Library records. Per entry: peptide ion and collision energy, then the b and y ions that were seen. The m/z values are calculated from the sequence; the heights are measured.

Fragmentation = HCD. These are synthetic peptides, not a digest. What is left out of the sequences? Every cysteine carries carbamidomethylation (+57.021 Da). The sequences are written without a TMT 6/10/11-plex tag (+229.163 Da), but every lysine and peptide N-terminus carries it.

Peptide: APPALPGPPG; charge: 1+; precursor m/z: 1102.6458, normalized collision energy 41
pico 173.092 intens. 39 y2
pico 270.145 intens. 96 y3
pico 301.207 intens. 100 b1
pico 327.166 intens. 17 y4
pico 398.260 intens. 37 b2
pico 424.219 intens. 19 y5
pico 495.313 intens. 4 b3
pico 537.303 intens. 2 y6
pico 566.350 intens. 47 b4
pico 679.434 intens. 6 b5
pico 802.446 intens. 3 y9

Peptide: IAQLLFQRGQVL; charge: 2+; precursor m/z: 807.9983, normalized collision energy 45
pico 132.102 intens. 3 y1
pico 231.170 intens. 28 y2
pico 343.254 intens. 69 b1
pico 414.291 intens. 52 b2
pico 542.350 intens. 100 b3
pico 572.352 intens. 7 y5
pico 655.434 intens. 74 b4
pico 700.410 intens. 5 y6
pico 768.518 intens. 40 b5
pico 847.478 intens. 9 y7
pico 915.586 intens. 9 b6
pico 960.562 intens. 9 y8
pico 1043.645 intens. 6 b7
pico 1073.647 intens. 4 y9
pico 1201.705 intens. 4 y10
pico 1272.742 intens. 12 y11

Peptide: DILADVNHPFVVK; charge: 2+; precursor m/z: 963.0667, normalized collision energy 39
pico 345.197 intens. 54 b1
pico 376.276 intens. 50 y1
pico 458.281 intens. 38 b2
pico 475.344 intens. 29 y2
pico 554.303 intens. 8 b8²⁺
pico 571.365 intens. 33 b3
pico 574.413 intens. 17 y3
pico 642.402 intens. 21 b4
pico 676.364 intens. 6 b10²⁺
pico 721.481 intens. 9 y4
pico 725.898 intens. 5 b11²⁺
pico 757.429 intens. 86 b5
pico 775.432 intens. 3 b12²⁺
pico 818.534 intens. 100 y5
pico 856.498 intens. 24 b6
pico 955.593 intens. 8 y6
pico 970.541 intens. 47 b7
pico 1069.636 intens. 9 y7
pico 1107.600 intens. 22 b8
pico 1168.704 intens. 7 y8
pico 1283.731 intens. 5 y9
pico 1351.721 intens. 4 b10
pico 1354.768 intens. 5 y10
pico 1450.789 intens. 4 b11
pico 1467.852 intens. 4 y11
pico 1580.936 intens. 2 y12

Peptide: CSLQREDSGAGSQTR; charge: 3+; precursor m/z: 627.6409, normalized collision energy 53
pico 175.119 intens. 87 y1
pico 202.616 intens. 1 y3²⁺
pico 276.167 intens. 15 y2
pico 390.201 intens. 66 b1
pico 404.225 intens. 5 y3
pico 437.742 intens. 7 b5²⁺
pico 477.233 intens. 100 b2
pico 491.257 intens. 7 y4
pico 502.263 intens. 3 b6²⁺
pico 548.279 intens. 16 y5
pico 559.777 intens. 25 b7²⁺
pico 590.317 intens. 40 b3
pico 603.293 intens. 5 b8²⁺
pico 619.316 intens. 8 y6
pico 631.803 intens. 18 b9²⁺
pico 667.322 intens. 6 b10²⁺
pico 676.337 intens. 16 y7
pico 695.833 intens. 3 b11²⁺
pico 718.376 intens. 20 b4
pico 746.361 intens. 5 y14²⁺
pico 763.369 intens. 32 y8
pico 878.396 intens. 8 y9
pico 1007.439 intens. 5 y10
pico 1205.578 intens. 2 b8

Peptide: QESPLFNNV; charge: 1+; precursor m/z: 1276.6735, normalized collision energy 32
pico 232.129 intens. 3 y2
pico 358.229 intens. 41 b1
pico 487.271 intens. 83 b2
pico 493.241 intens. 4 y4
pico 574.303 intens. 100 b3
pico 671.356 intens. 11 b4
pico 703.377 intens. 23 y6
pico 784.440 intens. 63 b5
pico 790.409 intens. 4 y7
pico 931.509 intens. 46 b6
pico 1045.552 intens. 25 b7
pico 1159.594 intens. 19 b8

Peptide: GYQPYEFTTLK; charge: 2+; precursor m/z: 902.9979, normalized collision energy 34
pico 287.192 intens. 18 b1
pico 376.276 intens. 47 y1
pico 450.255 intens. 40 b2
pico 489.360 intens. 16 y2
pico 578.314 intens. 100 b3
pico 590.407 intens. 18 y3
pico 675.366 intens. 3 b4
pico 691.455 intens. 20 y4
pico 967.472 intens. 19 b6
pico 1114.541 intens. 9 b7
pico 1130.630 intens. 6 y7
pico 1215.588 intens. 6 b8
pico 1227.682 intens. 64 y8
pico 1316.636 intens. 6 b9
pico 1355.741 intens. 6 y9
pico 1429.720 intens. 7 b10
pico 1518.804 intens. 1 y10

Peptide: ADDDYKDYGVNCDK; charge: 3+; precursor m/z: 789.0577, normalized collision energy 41
pico 301.207 intens. 23 b1
pico 376.276 intens. 100 y1
pico 416.234 intens. 48 b2
pico 491.303 intens. 17 y2
pico 531.261 intens. 56 b3
pico 583.808 intens. 6 b6²⁺
pico 641.322 intens. 47 b7²⁺
pico 646.288 intens. 92 b4
pico 651.333 intens. 18 y3
pico 722.853 intens. 8 b8²⁺
pico 751.364 intens. 22 b9²⁺
pico 765.376 intens. 26 y4
pico 778.911 intens. 2 y9²⁺
pico 800.898 intens. 2 b10²⁺
pico 809.352 intens. 13 b5
pico 857.920 intens. 3 b11²⁺
pico 860.442 intens. 5 y10²⁺
pico 864.445 intens. 7 y5
pico 917.956 intens. 2 y11²⁺
pico 921.466 intens. 15 y6
pico 975.469 intens. 1 y12²⁺
pico 995.449 intens. 3 b13²⁺
pico 1084.529 intens. 16 y7
pico 1199.556 intens. 8 y8
pico 1281.636 intens. 5 b7
pico 1444.700 intens. 2 b8

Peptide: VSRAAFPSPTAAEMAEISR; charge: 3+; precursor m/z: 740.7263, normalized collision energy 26
pico 175.119 intens. 100 y1
pico 286.690 intens. 7 b3²⁺
pico 329.239 intens. 6 b1
pico 357.727 intens. 11 b5²⁺
pico 375.235 intens. 20 y3
pico 431.261 intens. 28 b6²⁺
pico 479.787 intens. 16 b7²⁺
pico 523.303 intens. 38 b8²⁺
pico 571.830 intens. 9 b9²⁺
pico 572.372 intens. 5 b3
pico 575.315 intens. 18 y5
pico 588.290 intens. 19 y11²⁺
pico 622.353 intens. 36 b10²⁺
pico 657.872 intens. 41 b11²⁺
pico 693.391 intens. 38 b12²⁺
pico 706.355 intens. 51 y6
pico 714.446 intens. 12 b5
pico 757.912 intens. 74 b13²⁺
pico 823.432 intens. 27 b14²⁺
pico 835.398 intens. 23 y7
pico 858.951 intens. 23 b15²⁺
pico 861.514 intens. 20 b6
pico 906.435 intens. 42 y8
pico 923.472 intens. 45 b16²⁺
pico 977.472 intens. 39 y9
pico 980.014 intens. 8 b17²⁺
pico 1023.530 intens. 22 b18²⁺
pico 1045.599 intens. 21 b8
pico 1078.520 intens. 33 y10
pico 1175.573 intens. 56 y11
pico 1262.604 intens. 20 y12
pico 1359.657 intens. 21 y13

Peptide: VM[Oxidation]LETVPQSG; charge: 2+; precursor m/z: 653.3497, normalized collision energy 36
pico 163.071 intens. 9 y2
pico 291.130 intens. 15 y3
pico 329.239 intens. 17 b1
pico 388.183 intens. 100 y4
pico 476.274 intens. 20 b2
pico 589.358 intens. 15 b3
pico 718.401 intens. 36 b4
pico 819.448 intens. 98 b5
pico 918.517 intens. 46 b6

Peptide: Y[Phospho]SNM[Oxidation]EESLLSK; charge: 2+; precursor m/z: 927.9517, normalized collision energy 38
pico 376.276 intens. 78 y1
pico 463.308 intens. 100 y2
pico 473.200 intens. 57 b1
pico 560.232 intens. 16 b2
pico 576.392 intens. 53 y3
pico 674.275 intens. 36 b3
pico 689.476 intens. 21 y4
pico 776.508 intens. 35 y5
pico 821.310 intens. 3 b4
pico 905.551 intens. 19 y6
pico 950.353 intens. 4 b5
pico 1034.593 intens. 15 y7
pico 1079.395 intens. 4 b6
pico 1166.427 intens. 2 b7
pico 1279.511 intens. 2 b8
pico 1392.596 intens. 2 b9

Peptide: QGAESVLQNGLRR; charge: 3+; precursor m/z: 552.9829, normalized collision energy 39
pico 175.119 intens. 93 y1
pico 251.166 intens. 14 y4²⁺
pico 358.229 intens. 21 b1
pico 372.217 intens. 14 y6²⁺
pico 415.250 intens. 14 b2
pico 428.759 intens. 14 y7²⁺
pico 486.287 intens. 43 b3
pico 501.326 intens. 14 y4
pico 521.809 intens. 36 y9²⁺
pico 615.330 intens. 64 b4
pico 650.360 intens. 36 y12²⁺
pico 702.362 intens. 100 b5
pico 741.915 intens. 36 b12²⁺
pico 743.427 intens. 21 y6
pico 801.430 intens. 71 b6
pico 856.511 intens. 14 y7
pico 914.514 intens. 14 b7